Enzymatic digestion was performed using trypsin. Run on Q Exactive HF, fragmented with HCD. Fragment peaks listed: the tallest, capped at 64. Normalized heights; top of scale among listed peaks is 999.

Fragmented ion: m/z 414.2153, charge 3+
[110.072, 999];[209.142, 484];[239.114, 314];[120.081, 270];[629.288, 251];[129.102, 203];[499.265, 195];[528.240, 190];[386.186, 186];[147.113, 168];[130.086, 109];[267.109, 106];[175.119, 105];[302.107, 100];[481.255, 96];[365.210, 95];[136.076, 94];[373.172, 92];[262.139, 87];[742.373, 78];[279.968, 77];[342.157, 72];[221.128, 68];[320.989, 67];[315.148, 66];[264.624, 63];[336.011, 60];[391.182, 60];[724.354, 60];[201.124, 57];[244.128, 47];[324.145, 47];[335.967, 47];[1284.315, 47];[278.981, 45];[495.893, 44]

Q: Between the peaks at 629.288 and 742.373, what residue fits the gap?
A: The peaks are 113.085 apart, matching leucine or isoleucine (L/I) with residue mass 113.084.

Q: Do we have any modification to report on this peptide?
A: Modifications to report: none.

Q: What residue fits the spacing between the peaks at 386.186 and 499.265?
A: Delta = 113.079; match: leucine or isoleucine (L/I) (residue mass 113.084).

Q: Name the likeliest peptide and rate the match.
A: HTFILTHEDK [99%]

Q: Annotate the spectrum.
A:
147.113	y1
262.139	y2
391.182	y3
528.240	y4
264.624	y4++
629.288	y5
315.148	y5++
742.373	y6
239.114	b2
386.186	b3
499.265	b4
129.102	y1-H2O
130.086	y1-NH3
244.128	y2-H2O
373.172	y3-H2O
724.354	y6-H2O
481.255	b4-H2O
267.109	internal-HE
110.072	imm H
120.081	imm F

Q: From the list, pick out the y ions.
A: y1, y2, y3, y4, y5 and y6.